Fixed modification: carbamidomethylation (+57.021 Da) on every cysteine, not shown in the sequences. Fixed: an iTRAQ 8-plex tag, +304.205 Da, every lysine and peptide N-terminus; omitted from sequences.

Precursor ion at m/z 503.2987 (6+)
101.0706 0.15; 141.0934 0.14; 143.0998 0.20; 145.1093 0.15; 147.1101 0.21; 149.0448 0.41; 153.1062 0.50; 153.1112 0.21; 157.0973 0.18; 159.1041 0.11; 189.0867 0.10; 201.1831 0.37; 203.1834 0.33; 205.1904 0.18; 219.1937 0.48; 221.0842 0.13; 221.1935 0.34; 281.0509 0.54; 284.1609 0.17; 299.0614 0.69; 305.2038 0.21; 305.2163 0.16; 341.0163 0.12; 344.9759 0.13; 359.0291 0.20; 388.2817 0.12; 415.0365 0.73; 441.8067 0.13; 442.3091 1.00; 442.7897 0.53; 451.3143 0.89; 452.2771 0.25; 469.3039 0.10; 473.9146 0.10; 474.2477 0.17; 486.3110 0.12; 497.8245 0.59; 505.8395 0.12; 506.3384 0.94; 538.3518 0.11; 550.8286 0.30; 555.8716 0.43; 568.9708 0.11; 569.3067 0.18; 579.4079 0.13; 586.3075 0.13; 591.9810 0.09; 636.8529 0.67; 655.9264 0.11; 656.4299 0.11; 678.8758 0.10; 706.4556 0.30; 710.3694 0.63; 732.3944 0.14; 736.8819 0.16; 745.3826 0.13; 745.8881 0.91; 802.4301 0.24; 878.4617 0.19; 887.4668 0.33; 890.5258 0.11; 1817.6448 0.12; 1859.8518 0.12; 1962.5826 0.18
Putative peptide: FKSEGDM[Oxidation]ALTSLVQKK, confident
Modifications: oxidation on M7; Molecular formula: C106[13C]28H228N32[15N]4O38S; Calculated monoisotopic mass: 3013.7557 Da; Matched intensity: 48%; Stretches of unproven order: G5-D6, S11-L12
Identified fragments: imm. Q (101.07) | internal TS (189.09) | y2²⁺ (442.31) | b2²⁺ (442.79) | y1 (451.31) | b1 (452.28) | b3²⁺ (486.31) | y3-NH3²⁺ (497.82) | y3²⁺ (506.34) | b4²⁺ (550.83) | y4²⁺ (555.87) | b6²⁺ (636.85) | y6²⁺ (655.93) | y6²⁺ 13C (656.43) | y7²⁺ (706.46) | b7²⁺ (710.37) | b8-H2O²⁺ (736.88) | b8²⁺ (745.89) | b9²⁺ (802.43) | b11-H2O²⁺ (887.47)

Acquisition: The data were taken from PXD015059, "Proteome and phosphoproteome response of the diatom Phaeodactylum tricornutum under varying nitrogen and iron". Organism: Phaeodactylum tricornutum. Sample details: material: cells; fraction: fraction 3. MS/MS acquired on LTQ Orbitrap Velos.